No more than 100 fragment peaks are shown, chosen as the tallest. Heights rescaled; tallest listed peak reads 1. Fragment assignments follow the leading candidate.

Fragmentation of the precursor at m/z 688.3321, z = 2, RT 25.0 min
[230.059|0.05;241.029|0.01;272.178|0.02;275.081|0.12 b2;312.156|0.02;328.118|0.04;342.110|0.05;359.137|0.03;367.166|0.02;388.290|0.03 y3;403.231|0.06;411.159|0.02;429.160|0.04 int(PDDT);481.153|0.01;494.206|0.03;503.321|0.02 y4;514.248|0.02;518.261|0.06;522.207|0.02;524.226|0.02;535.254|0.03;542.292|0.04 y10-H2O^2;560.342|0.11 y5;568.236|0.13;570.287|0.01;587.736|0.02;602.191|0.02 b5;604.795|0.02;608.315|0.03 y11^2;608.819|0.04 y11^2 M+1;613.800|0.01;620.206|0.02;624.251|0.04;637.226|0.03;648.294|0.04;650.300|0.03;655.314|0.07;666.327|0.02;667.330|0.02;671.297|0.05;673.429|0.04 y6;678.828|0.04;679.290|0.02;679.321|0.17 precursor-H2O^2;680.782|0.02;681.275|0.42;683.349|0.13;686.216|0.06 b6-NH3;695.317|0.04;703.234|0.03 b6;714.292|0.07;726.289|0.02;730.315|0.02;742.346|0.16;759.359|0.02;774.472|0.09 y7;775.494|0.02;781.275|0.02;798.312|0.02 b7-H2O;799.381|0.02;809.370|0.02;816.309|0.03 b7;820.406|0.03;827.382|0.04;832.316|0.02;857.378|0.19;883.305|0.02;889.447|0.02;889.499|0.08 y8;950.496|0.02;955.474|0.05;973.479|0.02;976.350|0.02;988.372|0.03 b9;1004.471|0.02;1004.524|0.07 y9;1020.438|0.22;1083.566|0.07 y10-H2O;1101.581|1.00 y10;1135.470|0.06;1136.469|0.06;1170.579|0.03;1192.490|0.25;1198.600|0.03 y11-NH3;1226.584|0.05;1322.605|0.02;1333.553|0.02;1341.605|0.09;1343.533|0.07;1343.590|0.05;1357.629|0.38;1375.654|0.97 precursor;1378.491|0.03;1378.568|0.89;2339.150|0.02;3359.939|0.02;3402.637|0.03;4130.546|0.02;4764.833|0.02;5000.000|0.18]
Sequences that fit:
1. C(+57.02)NPDDTIGDLKK (confidence 0.99)
PTMs: carbamidomethylation on C1 | Theoretical neutral mass: 1374.6449 Da | Error: +3.4 ppm | Explained intensity: 39% | Bonds covered: 9 of 11 | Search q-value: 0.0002 | Protein match: Ubiquitin-like protein 5 (BJG266_LOCUS15521, A0A814HH25) | Neutral mass: 1374.650 Da | Order not shown by the fragments: L10-K12

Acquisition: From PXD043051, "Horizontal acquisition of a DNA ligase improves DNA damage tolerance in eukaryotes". Biological source: Adineta vaga. Proteolytic enzyme: trypsin. Tandem mass spectra were obtained on timsTOF Pro.